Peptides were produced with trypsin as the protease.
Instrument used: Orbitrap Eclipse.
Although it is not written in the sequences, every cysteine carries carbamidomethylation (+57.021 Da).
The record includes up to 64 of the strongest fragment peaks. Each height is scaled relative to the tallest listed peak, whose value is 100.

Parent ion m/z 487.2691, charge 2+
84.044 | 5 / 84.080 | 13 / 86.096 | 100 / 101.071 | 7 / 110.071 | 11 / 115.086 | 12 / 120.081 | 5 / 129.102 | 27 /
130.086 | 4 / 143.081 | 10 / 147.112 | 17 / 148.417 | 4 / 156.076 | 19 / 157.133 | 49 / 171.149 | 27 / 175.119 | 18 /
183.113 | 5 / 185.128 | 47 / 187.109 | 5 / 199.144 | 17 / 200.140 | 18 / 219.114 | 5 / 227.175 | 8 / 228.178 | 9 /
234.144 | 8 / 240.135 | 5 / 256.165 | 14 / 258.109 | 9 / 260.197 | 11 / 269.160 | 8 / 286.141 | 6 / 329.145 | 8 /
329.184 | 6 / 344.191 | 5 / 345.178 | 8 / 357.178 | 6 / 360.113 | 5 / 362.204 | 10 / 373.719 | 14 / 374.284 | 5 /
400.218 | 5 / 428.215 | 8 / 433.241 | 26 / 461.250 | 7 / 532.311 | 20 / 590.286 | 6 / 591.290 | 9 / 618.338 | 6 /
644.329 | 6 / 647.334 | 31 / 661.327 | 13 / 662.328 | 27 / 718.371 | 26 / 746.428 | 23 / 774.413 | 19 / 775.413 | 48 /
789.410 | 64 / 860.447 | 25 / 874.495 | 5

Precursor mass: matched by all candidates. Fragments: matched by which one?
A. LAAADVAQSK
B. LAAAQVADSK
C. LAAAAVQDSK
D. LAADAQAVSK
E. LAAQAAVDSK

The peptide is LAAADVAQSK (A).

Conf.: 0.99
Peaks accounted for:
y1 +K	147.112
y2 +S	234.144
y3 +Q	362.204
y4 +A	433.241
y5 +V	532.311
y6 +D	647.334
y7 +A	718.371
y8 +A	789.410
y9 +A	860.447
b2 +LA	185.128
b3 +A	256.165
y1-18	129.102
y1-17	130.086
y3-18	344.191
y3-17	345.178
a2	157.133
internal AA-28	115.086
internal AA	143.081
internal AAD	258.109
internal ADV	286.141
internal AAAD	329.145
internal AADV	357.178
Imm-Q-17	84.044
Imm-K-17	84.080
Imm-L/I	86.096
Imm-Q	101.071
Another precursor seems to contribute: VVLAEQSAR, 2+, precursor 486.78. Ions: y1 175.119, b2 199.144, y4 461.250, y5 590.286, y6 661.327, y7 774.413